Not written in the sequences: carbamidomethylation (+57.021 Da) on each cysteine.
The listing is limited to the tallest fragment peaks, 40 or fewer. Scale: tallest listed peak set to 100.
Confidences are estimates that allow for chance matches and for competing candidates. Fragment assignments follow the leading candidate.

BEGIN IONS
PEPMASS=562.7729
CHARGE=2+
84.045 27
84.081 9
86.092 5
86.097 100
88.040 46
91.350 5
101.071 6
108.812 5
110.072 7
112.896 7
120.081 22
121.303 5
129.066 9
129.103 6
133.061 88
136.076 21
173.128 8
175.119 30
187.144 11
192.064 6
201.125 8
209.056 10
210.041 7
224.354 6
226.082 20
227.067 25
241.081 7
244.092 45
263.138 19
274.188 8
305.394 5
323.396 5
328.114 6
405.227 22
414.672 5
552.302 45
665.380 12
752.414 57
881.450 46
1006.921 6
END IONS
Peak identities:
175.119,y1+
274.188,y2+
405.227,y3+
552.302,y4+
665.380,y5+
752.414,y6+
881.450,y7+
244.092,b2+
226.082,b2-H2O+
227.067,b2-NH3+
88.040,a1+
173.128,int(SL-CO)
201.125,int(SL)
84.045,imm(E-H2O)
86.097,imm(L/I)
101.071,imm(Q)
120.081,imm(F)
Rank 1: DQESLFMVR [99%]
Mods: none; Molecular formula: C48H77N13O16S; Mass error: -1.7 ppm; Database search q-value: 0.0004; Order taken from the database: D1-Q2

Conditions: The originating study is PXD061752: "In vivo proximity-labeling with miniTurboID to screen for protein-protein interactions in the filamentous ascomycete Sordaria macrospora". Species: Sordaria macrospora. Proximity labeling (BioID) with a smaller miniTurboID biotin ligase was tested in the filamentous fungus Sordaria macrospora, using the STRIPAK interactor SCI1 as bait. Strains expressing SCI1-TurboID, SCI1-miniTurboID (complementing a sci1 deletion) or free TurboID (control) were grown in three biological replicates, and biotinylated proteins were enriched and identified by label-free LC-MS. Mycelium grown 3 days in BMM, biotin pulse; lysis, Strep-Tactin affinity capture of biotinylated proteins, SDS-PAGE, in-gel trypsin digestion, C18 StageTips; nanoLC C18 on Q Exactive HF, data-dependent top10 HCD; MaxQuant LFQ. Recorded for this sample: material: mycelium, biotin affinity-enriched proteins; medium: Biomalt maize medium. The protease used was trypsin. Tandem mass spectra were obtained on Q Exactive HF. The peak lists were processed by MaxQuant, which moves fragments of known charge to their 1+ m/z.